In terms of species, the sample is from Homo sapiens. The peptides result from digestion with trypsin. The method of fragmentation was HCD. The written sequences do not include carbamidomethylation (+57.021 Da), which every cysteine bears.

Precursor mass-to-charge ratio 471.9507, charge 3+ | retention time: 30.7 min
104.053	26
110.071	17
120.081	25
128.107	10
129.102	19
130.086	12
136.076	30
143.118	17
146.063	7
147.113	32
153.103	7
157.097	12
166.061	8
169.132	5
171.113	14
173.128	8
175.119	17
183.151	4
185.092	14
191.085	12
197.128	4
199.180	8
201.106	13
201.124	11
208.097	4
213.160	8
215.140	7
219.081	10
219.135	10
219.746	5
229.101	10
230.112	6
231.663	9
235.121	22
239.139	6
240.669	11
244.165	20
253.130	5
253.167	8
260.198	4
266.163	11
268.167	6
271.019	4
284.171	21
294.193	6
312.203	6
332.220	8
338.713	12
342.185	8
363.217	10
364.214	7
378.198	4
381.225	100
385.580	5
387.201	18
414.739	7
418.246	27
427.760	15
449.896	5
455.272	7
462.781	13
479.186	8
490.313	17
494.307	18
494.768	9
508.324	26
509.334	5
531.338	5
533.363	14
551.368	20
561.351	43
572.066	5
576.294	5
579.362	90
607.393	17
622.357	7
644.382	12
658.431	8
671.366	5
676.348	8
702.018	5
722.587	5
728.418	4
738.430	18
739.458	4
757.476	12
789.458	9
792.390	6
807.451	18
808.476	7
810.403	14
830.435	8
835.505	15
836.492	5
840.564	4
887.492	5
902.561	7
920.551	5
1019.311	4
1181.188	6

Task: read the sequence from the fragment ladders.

The uncharged mass of the precursor at m/z 471.9507 (3+) is 1412.830 Da.

Starting from water plus a proton (19.018), the y series reads from the C-terminus:
y1 147.113: +128.095 = K
y2 284.171: +137.058 = H
y3 381.225: +97.054 = P
y4 494.307: +113.082 = L/I
y5 607.393: +113.086 = L/I
y6 738.430: +131.037 = M
The gap from the last y ion to the whole peptide (MH+) is 675.41, which corresponds to residues left unassigned

b ions read from the N-terminal end; the starting point is a proton (1.007):
b(n) 312.203: +311.196 = residues left unassigned
b(n) 508.324: +196.121 = a gap (could be P + V, in either order)
b(n) 579.362: +71.038 = A
b(n) 807.451: +228.089 = a gap (could be M + P, or N + N, in either order)

Given the precursor mass, the b ion at 579.362 and the y ion at 738.430 break bonds that are 97.05 apart: P

Putting the steps together: [311.196][196.121]APMLLPHK. This is not a full sequence. I and L are not distinguished.

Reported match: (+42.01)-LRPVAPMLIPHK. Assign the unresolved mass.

311.196: (+42.01)-LR, 311.196 by calculation
196.121: PV, 196.121 by calculation
The peptide's calculated mass is 1412.833 Da.

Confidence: 99%
Peak labels: 381.225 (y3) | 579.362 (b5) | 561.351 (b5-H2O) | 147.113 (y1) | 418.246 (y7++) | 508.324 (b4) | 104.053 (immonium M) | 235.121 (internal PH) | 284.171 (y2) | 551.368 (a5) | 129.102 (y1-H2O) | 807.451 (b7) | 738.430 (y6) | 494.307 (y4) | 607.393 (y5) | 110.071 (immonium H) | 143.118 (internal VA-CO) | 490.313 (b4-H2O) | 171.113 (internal VA) | 201.106 (internal PM-CO) | 130.086 (y1-NH3) | 338.713 (b6++) | 266.163 (y2-H2O) | 363.217 (y3-H2O) | 229.101 (internal PM) | 128.107 (a1) | 342.185 (internal PML) | 268.167 (internal PVA) | 294.193 (b2-H2O) | 312.203 (b2) | 169.132 (internal PV-CO) | 197.128 (internal PV)